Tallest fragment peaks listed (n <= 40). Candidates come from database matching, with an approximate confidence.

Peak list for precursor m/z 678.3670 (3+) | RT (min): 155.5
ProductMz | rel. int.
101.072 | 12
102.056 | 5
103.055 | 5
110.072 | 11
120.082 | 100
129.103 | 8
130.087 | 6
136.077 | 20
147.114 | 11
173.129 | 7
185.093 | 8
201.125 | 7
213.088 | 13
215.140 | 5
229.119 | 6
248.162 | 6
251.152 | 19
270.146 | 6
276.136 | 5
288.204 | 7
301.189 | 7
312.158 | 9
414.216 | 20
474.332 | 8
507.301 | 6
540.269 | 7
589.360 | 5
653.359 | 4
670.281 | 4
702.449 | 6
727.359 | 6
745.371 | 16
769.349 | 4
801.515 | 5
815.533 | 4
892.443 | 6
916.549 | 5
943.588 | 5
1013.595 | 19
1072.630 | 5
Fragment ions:
y1 +K	147.114
y2 +T	248.162
y4 +LL	474.332
y5 +D	589.360
y6 +I	702.449
y7 +V	801.515
y8 +D	916.549
y9 +P	1013.595
y9²⁺	507.301
b2 +IH	251.152
b3 +Y	414.216
b6 +PSF	745.371
b7 +F	892.443
y1-H2O	129.103
y1-NH3	130.087
b6-H2O	727.359
PS internal	185.093
ID-CO internal	201.125
PD internal	213.088
LT internal	215.140
ID internal	229.119
FQ internal	276.136
PDV internal	312.158
PDVID internal	540.269
PDVIDL internal	653.359
imm. Q	101.072
imm. H	110.072
imm. F	120.082
imm. Y	136.077
Peptide: IHYPSFFQPDVIDLLTK (confidence 99%)
Modifications: none | Formula: C98H145N21O26 | Calculated mass: 2032.0670 Da | Precursor mass error: +6.0 ppm | Intensity explained: 86% | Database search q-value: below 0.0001 | Protein match: cAMP-dependent protein kinase (TPK2, A0A1D8PHU1) | Residues: 315-331 | Neutral mass: 2032.079 Da | Stretches of unproven order: I1-H2, P4-F6

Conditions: The sample analysed here came from Candida albicans. Experimental condition: material: isolated mitochondria; extract: FASP trypsin digest. Digestion enzyme: trypsin. MS2 spectra: HCD, acquired on LTQ Orbitrap Elite.